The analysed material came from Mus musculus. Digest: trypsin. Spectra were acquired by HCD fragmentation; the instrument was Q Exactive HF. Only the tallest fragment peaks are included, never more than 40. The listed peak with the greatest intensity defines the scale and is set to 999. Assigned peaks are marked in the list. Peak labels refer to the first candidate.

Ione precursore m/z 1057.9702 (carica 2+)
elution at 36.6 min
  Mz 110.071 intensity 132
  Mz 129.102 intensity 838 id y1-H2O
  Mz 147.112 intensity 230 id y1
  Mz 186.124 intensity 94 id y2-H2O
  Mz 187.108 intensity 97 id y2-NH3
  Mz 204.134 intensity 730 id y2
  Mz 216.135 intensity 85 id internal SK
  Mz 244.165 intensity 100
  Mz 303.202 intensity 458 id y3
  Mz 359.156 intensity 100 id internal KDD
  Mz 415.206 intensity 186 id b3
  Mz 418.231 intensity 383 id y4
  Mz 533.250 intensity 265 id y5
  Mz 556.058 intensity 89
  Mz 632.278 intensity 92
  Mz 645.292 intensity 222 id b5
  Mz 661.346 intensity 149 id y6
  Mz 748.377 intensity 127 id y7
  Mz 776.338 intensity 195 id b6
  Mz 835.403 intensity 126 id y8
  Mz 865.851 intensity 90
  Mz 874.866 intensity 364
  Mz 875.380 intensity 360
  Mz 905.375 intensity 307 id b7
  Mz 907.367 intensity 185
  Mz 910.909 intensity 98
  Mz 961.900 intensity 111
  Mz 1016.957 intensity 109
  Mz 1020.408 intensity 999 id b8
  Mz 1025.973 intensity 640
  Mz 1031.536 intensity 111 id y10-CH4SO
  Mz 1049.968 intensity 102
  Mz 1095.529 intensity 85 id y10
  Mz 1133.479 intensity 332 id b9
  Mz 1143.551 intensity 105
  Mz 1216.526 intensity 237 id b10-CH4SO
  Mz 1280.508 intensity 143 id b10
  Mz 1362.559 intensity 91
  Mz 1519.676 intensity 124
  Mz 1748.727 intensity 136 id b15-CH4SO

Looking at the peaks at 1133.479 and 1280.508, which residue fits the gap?
Peak-to-peak difference 147.029; matches methionine (M) with oxidation, residue mass 147.035.

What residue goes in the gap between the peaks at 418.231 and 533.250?
The spacing comes out at 115.019. That corresponds to aspartate (D), residue mass 115.027.

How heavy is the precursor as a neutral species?
2113.926 Da = 2 × (m/z − 1.00728).

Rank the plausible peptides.
[Gln->pyro-Glu]-QFRTEMEDLM[Oxidation]SSKDDVGK
Probability correct: 0.99

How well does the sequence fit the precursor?
Using the theoretical m/z of 1057.9721, one obtains an error of -1.8 ppm.